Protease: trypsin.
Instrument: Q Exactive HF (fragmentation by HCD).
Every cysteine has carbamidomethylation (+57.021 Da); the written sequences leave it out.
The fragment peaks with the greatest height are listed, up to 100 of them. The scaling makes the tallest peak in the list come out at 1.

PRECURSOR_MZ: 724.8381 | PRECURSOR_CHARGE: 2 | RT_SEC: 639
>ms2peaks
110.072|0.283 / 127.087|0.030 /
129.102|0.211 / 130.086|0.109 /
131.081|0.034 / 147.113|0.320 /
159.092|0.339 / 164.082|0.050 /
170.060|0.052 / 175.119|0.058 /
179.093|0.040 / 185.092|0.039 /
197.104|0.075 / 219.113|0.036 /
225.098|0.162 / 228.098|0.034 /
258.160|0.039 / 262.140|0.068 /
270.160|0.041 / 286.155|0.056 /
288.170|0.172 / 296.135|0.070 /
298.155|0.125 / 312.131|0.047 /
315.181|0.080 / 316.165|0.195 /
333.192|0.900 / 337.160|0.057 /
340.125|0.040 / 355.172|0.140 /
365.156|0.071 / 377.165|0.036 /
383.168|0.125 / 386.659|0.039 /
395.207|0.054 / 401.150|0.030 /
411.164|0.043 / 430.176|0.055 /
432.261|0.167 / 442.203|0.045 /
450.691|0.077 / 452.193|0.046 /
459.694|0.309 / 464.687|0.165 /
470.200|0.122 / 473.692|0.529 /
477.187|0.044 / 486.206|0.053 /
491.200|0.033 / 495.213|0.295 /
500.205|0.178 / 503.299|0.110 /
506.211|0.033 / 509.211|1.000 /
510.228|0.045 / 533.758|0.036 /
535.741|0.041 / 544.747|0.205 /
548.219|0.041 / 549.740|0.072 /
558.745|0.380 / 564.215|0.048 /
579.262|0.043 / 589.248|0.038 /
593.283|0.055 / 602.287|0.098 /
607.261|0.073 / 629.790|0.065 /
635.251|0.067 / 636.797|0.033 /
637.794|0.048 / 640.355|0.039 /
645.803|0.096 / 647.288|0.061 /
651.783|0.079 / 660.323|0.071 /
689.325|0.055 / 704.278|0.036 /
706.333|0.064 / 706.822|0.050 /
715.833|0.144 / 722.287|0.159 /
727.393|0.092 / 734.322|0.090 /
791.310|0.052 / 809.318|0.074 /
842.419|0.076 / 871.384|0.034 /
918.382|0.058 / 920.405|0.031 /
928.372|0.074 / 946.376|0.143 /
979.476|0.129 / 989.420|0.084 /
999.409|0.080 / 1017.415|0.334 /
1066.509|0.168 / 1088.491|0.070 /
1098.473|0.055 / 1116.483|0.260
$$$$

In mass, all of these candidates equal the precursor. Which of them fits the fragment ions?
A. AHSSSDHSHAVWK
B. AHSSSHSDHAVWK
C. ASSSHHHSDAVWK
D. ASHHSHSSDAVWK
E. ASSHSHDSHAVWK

Answer E: ASSHSHDSHAVWK.

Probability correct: 99%
Fragment matches: {"immonium H": 110.072, "y1-H2O": 129.102, "y1-NH3": 130.086, "a2": 131.081, "y1": 147.113, "immonium W": 159.092, "internal SH-CO": 197.104, "internal SH": 225.098, "b3-H2O": 228.098, "internal VW-CO": 258.160, "internal VW": 286.155, "internal SHA": 296.135, "internal SSH": 312.131, "y2-H2O": 315.181, "y2-NH3": 316.165, "y2": 333.192, "internal SHD": 340.125, "a4": 355.172, "b4-H2O": 365.156, "b4": 383.168, "internal SHAV": 395.207, "internal DSHA": 411.164, "y3": 432.261, "a5": 442.203, "b5-H2O": 452.193, "b9-H2O++": 464.687, "b5": 470.200, "b9++": 473.692, "internal HSHD": 477.187, "b10-H2O++": 500.205, "y4": 503.299, "b10++": 509.211, "y9++": 533.758, "b11-H2O++": 549.740, "b11++": 558.745, "a6": 579.262, "b6-H2O": 589.248, "y10-H2O++": 593.283, "y10++": 602.287, "b6": 607.261, "y11-H2O++": 636.797, "y5": 640.355, "y11++": 645.803, "b12++": 651.783, "y12++": 689.325, "b7-H2O": 704.278, "precursor-H2O++": 715.833, "b7": 722.287, "y6": 727.393, "b8-H2O": 791.310, "b8": 809.318, "y7": 842.419, "a9": 918.382, "b9-H2O": 928.372, "b9": 946.376, "y8": 979.476, "a10": 989.420, "b10-H2O": 999.409, "b10": 1017.415, "y9": 1066.509, "a11": 1088.491, "b11-H2O": 1098.473, "b11": 1116.483}